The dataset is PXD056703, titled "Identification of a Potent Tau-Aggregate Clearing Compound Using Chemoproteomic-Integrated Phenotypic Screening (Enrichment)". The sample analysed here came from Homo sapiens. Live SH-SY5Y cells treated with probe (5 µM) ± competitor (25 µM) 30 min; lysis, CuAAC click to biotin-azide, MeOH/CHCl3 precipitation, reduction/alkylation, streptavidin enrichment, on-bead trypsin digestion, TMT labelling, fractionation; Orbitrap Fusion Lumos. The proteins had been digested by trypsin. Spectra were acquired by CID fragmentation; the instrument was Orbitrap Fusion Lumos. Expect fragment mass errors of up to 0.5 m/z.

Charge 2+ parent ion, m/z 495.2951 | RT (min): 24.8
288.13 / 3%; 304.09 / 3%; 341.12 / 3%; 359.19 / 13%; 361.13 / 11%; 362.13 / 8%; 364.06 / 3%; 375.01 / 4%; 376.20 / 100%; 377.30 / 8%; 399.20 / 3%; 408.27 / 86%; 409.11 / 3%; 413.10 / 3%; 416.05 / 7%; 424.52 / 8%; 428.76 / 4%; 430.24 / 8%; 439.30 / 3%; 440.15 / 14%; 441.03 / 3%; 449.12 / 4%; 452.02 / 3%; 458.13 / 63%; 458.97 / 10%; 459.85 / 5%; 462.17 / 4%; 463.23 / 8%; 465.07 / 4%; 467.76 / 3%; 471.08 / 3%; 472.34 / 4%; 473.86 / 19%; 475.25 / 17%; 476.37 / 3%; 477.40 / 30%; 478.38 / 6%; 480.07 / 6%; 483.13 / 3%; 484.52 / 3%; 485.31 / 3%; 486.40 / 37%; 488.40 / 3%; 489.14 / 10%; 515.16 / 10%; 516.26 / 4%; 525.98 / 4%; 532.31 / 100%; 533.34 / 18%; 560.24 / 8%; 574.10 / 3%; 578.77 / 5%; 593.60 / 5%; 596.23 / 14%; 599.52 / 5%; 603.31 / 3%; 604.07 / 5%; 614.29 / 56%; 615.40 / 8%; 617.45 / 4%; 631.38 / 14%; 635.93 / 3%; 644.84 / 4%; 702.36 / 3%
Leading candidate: SAEAVGVK(tmt) [0.99]
Chemical formula: C40[13C]4H77N10[15N]O14
Theoretical neutral mass: 988.5756 Da
Precursor error: +0.0 ppm
Bond coverage: 5 of 7
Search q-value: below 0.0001
Order taken from the database: S1-E3
Fragment ions: 376.20 y1, 475.25 y2, 532.31 y3, 631.38 y4, 702.36 y5, 288.13 b3, 458.13 b5, 515.16 b6, 614.29 b7, 341.12 b4-H2O, 440.15 b5-H2O, 596.23 b7-H2O, 359.19 b4 or y1-NH3, 486.40 precursor-H2O++, 377.30 y1 isotope, 441.03 b5-H2O isotope, 458.97 b5 isotope, 476.37 y2 isotope, 516.26 b6 isotope, 533.34 y3 isotope, 615.40 b7 isotope